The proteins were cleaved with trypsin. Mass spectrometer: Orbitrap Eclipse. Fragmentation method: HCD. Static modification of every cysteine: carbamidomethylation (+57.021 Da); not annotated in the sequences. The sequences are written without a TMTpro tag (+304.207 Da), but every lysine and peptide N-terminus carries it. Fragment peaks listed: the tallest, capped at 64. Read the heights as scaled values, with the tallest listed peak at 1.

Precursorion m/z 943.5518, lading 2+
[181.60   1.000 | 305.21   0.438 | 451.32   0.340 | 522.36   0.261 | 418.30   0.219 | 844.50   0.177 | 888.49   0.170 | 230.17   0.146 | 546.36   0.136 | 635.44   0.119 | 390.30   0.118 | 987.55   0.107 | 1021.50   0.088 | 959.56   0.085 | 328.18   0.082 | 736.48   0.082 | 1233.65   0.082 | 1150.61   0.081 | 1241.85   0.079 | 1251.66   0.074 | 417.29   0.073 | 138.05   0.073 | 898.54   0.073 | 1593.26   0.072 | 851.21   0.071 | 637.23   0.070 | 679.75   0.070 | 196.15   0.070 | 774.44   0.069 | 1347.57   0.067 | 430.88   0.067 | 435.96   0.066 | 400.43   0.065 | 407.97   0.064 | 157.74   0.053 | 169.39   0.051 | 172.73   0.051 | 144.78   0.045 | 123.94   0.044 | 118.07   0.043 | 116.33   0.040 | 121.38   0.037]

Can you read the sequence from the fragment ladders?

The 2+ precursor at m/z 943.5518 corresponds to a neutral mass of 1885.089 Da.

Reading from the C-terminal end, the y series starts at water plus a proton (19.018):
y1 451.32: +432.30 = K(+304.21)
y2 522.36: +71.04 = A
y3 635.44: +113.08 = L/I
y4 736.48: +101.04 = T
Going from the last y ion to the whole peptide (MH+): 1149.62 = an unassigned stretch

b ladder, starting at 1.007 for a proton, read from the N-terminus:
b1 418.30: +417.29 = L/I with the terminal +304.21
b2 546.36: +128.06 = Q
b4 774.44: +228.08 = maybe M + P, or N + N; order not shown
b5 888.49: +114.05 = N
b6 987.55: +99.06 = V
b7 1150.61: +163.06 = Y
b8 1251.66: +101.05 = T
The gap from the last b ion to the whole peptide (MH+, less water) is 616.43, which corresponds to an unassigned stretch

What the steps support is LQ[228.08]NVYTLAK; they leave the rest open. L is written for L/I.

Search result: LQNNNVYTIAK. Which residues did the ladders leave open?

The gap of 228.08 is NN, calculated 228.086.
Whole peptide: calculated 1885.092 Da, measured 1885.089.

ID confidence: 99%
Ions assigned: 305.21 is whole tag | 390.30 is a1 | 418.30 is b1 | 451.32 is y1 | 522.36 is y2 | 546.36 is b2 | 635.44 is y3 | 736.48 is y4 | 774.44 is b4 | 888.49 is b5 | 959.56 is a6 | 987.55 is b6 | 1150.61 is b7 | 1233.65 is b8-H2O | 1251.66 is b8